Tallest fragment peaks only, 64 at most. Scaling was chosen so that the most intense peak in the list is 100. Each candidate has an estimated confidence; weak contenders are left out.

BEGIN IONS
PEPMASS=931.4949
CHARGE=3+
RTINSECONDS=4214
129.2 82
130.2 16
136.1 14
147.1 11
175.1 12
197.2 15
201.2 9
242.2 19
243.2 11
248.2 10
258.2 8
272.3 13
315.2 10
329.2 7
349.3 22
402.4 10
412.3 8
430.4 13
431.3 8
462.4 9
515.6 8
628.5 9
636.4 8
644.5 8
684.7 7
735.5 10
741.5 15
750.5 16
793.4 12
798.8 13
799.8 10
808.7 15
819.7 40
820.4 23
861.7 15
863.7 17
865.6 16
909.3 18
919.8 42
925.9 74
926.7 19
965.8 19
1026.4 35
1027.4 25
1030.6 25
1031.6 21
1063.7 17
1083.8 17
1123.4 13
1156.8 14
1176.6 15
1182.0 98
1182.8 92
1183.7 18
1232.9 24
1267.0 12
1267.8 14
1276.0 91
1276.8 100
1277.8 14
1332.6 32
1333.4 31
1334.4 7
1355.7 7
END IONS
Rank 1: KISTPVDVN(+0.98)NREMMLSIINSSITTK
Probability: 65%
Other possibilities: KISTPVDVNN(+0.98)REMMLSIINSSITTK (confidence 20%)
Taxon: Mus musculus
Annotation (first sequence): 129.2: y1-H2O, 147.1: y1, 175.1: y3^2, 242.2: b2, 248.2: y2, 329.2: b3, 349.3: y3, 402.4: a4, 412.3: b4-H2O, 430.4: b4, 462.4: y4, 636.4: y6, 684.7: y18^3, 741.5: b7, 750.5: y7, 863.7: y8, 865.6: b15^2, 909.3: b16^2, 919.8: y16^2, 925.9: parent-H2O^3, 965.8: b17^2, 1026.4: y18^2, 1063.7: y10, 1176.6: y11, 1182.0: y21^2, 1232.9: y22^2, 1276.0: y23^2, 1332.6: y24^2

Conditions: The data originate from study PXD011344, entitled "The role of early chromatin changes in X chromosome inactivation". Source species: Mus musculus. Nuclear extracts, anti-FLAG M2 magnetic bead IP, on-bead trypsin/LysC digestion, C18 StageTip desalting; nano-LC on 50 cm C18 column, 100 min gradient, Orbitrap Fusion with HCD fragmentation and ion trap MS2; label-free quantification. Conditions of this sample: strain: TX1072 female embryonic stem cell line or derived clone; material: embryonic stem cell nuclear extract; extract: anti-FLAG immunoprecipitation, on-bead digest. Proteins were digested with trypsin. Fragmentation: HCD; instrument: Orbitrap Fusion. Fragment tolerance: 0.5 m/z.